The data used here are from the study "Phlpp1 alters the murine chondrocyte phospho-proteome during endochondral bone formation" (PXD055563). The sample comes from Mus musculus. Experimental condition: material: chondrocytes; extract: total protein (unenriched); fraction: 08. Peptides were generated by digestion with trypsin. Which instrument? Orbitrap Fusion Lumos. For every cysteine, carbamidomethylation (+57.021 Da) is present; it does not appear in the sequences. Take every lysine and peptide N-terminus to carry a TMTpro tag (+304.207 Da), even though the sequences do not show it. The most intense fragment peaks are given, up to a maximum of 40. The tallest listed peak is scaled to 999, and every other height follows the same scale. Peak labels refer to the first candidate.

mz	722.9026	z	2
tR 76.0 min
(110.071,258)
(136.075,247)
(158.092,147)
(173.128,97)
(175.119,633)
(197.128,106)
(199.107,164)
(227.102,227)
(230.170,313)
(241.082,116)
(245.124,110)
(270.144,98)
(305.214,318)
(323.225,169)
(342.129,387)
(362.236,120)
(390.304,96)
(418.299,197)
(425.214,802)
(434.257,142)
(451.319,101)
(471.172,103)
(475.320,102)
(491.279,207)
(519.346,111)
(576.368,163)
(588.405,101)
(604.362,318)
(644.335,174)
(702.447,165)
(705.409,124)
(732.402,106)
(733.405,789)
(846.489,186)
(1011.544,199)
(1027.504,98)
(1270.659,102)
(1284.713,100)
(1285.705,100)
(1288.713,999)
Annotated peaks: 175.119 y1 +R; 425.214 y3 +YS; 1027.504 y9; 418.299 b1 +L; 519.346 b2 +T; 158.092 y1-NH3; 245.124 y2-NH3; 390.304 a1; 136.075 immonium Y; 305.214 intact tag
Sequence: LTVSSLDYSR
Certainty: 0.90
Runners-up: nothing close
Mods: only the fixed ones
Bonds covered: 4 of 9
Protein's organism: Mus musculus
Observed mass: 1443.791 Da